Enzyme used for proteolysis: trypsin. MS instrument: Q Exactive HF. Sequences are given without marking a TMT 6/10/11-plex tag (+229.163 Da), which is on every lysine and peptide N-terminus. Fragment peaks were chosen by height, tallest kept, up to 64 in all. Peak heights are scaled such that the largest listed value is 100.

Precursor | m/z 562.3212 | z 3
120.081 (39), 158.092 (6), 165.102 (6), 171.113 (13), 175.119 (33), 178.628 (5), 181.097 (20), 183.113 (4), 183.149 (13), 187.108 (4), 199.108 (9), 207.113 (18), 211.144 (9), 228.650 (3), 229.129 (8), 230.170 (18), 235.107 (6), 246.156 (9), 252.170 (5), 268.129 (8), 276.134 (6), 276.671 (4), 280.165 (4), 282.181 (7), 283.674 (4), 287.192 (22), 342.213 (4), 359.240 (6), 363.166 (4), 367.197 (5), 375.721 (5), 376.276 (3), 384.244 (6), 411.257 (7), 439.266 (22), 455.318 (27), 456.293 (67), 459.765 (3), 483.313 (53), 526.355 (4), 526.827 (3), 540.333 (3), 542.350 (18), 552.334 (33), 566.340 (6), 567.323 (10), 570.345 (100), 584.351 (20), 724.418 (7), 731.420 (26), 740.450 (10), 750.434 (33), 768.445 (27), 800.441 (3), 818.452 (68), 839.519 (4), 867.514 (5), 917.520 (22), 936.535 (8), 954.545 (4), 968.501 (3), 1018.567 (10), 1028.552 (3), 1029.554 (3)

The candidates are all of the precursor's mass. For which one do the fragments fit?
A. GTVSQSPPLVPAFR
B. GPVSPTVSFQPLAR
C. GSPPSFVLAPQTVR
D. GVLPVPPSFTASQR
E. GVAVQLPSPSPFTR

The peptide is GPVSPTVSFQPLAR (B). The number of matched b and y ions is 2 for A, 17 for B, 2 for C, 2 for D and 2 for E.

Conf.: high, 99%
Peaks accounted for: 120.081: immonium F, 158.092: y1-NH3, 171.113: internal-PT-CO, 175.119: y1, 181.097: internal-PT-H2O, 183.149: internal-PL-CO, 187.108: internal-VS, 199.108: internal-PT, 207.113: internal-SF-CO, 211.144: internal-PL, 228.650: y4²⁺, 229.129: y2-NH3, 230.170: whole tag, 235.107: internal-SF, 246.156: y2, 276.134: internal-FQ, 282.181: internal-PLA, 287.192: b1, 342.213: y3-NH3, 359.240: y3, 363.166: internal-SFQ, 384.244: b2, 439.266: y4-NH3, 455.318: a3, 456.293: y4, 483.313: b3, 542.350: a4, 552.334: b4-H2O, 567.323: y5-NH3, 570.345: b4, 584.351: y5, 731.420: y6, 740.450: a6, 750.434: b6-H2O, 768.445: b6, 800.441: y7-H2O, 818.452: y7, 839.519: a7, 867.514: b7, 917.520: y8, 936.535: b8-H2O, 954.545: b8, 1018.567: y9